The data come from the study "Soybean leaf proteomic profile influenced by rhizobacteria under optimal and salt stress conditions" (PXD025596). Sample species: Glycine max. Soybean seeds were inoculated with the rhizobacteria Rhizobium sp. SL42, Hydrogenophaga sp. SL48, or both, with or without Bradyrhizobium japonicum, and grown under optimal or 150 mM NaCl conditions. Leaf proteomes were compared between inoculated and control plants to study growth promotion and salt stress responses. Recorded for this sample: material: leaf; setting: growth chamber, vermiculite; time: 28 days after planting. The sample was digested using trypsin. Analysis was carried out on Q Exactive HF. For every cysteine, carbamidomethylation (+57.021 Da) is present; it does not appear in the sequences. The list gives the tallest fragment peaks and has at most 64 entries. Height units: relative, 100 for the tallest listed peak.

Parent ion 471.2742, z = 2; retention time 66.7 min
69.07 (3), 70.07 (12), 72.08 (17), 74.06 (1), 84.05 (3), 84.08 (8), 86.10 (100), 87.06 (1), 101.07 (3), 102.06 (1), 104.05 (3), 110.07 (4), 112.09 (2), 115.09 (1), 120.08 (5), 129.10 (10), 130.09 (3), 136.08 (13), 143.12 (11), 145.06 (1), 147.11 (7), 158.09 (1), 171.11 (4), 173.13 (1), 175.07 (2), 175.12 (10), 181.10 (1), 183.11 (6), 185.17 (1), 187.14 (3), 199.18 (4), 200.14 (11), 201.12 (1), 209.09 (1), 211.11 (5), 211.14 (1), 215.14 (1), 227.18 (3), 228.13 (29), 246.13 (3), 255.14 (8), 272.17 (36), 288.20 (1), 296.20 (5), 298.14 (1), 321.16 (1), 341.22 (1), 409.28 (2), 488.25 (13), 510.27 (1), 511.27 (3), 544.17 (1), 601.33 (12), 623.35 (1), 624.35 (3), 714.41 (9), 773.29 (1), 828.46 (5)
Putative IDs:
  INIISEPR	very high, 99%
Elemental formula: C41H72N12O13; Precursor mass error: -0.4 ppm; Intensity explained: 68%; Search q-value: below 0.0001; Protein match: phosphoglucomutase (alpha-D-glucose-1,6-bisphosphate-dependent) (LOC100810397, I1NDA5)
Assigned peaks: immonium P at 70.07 | immonium E-H2O at 84.05 | immonium L/I at 86.10 | immonium N at 87.06 | immonium E at 102.06 | immonium R-NH3 at 112.09 | y1-NH3 at 158.09 | internal IS-CO at 173.13 | y1 at 175.12 | internal IS-H2O at 183.11 | internal II-CO at 199.18 | a2 at 200.14 | internal IS at 201.12 | b2-NH3 at 211.11 | internal II at 227.18 | b2 at 228.13 | y2-NH3 at 255.14 | y2 at 272.17 | b3 at 341.22 | y4 at 488.25 | y5 at 601.33 | y6 at 714.41 | y7 at 828.46